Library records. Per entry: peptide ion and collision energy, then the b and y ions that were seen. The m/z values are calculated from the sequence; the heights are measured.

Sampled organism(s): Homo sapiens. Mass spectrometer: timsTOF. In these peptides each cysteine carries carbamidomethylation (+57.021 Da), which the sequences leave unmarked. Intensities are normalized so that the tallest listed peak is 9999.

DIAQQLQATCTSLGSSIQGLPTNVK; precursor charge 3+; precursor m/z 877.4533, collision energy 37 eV
360.224 9999 "y3" / 428.214 5400 "b4" / 461.272 5497 "y4"
556.273 9901 "b5" / 558.325 5898 "y5" / 657.375 8900 "y13++"
669.357 7499 "b6" / 728.430 3701 "y7" / 797.415 5497 "b7"
856.489 5698 "y8" / 868.452 1100 "b8" / 969.500 2500 "b9"
969.573 4699 "y9" / 1038.044 8900 "y20++" / 1056.605 900 "y10"
1102.073 5400 "y21++" / 1200.658 2099 "y12" / 1230.578 5800 "b11"

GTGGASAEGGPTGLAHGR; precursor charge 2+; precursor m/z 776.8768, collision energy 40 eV
344.156 5288 "b5" / 369.199 2727 "y3" / 431.188 5288 "b6"
440.236 7270 "y4" / 502.226 7353 "b7" / 553.320 3801 "y5"
610.342 2976 "y6" / 631.268 3718 "b8" / 688.290 8344 "b9"
711.390 5786 "y7" / 745.311 2066 "b10" / 808.442 4462 "y8"
865.464 9999 "y9" / 922.485 6035 "y10" / 943.412 4133 "b12"
1051.528 5786 "y11" / 1113.517 909 "b14" / 1122.565 2561 "y12"
1209.597 2479 "y13"

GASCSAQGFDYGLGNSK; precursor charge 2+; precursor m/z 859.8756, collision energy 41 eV
348.188 6908 "y3" / 405.209 8661 "y4" / 463.161 1855 "b5"
534.198 5981 "b6" / 575.315 8451 "y6" / 662.256 9999 "b7"
738.378 9794 "y7" / 853.405 7836 "y8" / 866.346 5156 "b9"
981.373 5361 "b10" / 1000.473 2885 "y9" / 1057.495 6908 "y10"
1144.436 2370 "b11" / 1185.553 5361 "y11" / 1256.591 2268 "y12"
1343.623 2268 "y13"

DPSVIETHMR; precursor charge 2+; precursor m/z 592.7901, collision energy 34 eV
300.119 6445 "b3" / 399.187 3623 "b4" / 443.218 7514 "y3"
512.271 8925 "b5" / 544.266 3960 "y4" / 673.309 4228 "y5"
742.362 738 "b7" / 786.393 9999 "y6" / 879.421 1343 "b8"
885.461 5771 "y7" / 972.493 8256 "y8" / 1010.461 2751 "b9"

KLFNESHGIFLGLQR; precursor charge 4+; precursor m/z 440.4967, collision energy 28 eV
303.178 8568 "y2" / 389.255 9047 "b3" / 416.262 8930 "y3"
428.719 9999 "b7++" / 457.230 9999 "b8++" / 473.283 8808 "y4"
513.772 6308 "b9++" / 586.367 5952 "y5" / 632.340 5239 "b5"
719.372 9047 "b6" / 913.453 7143 "b8" / 1026.537 5952 "b9"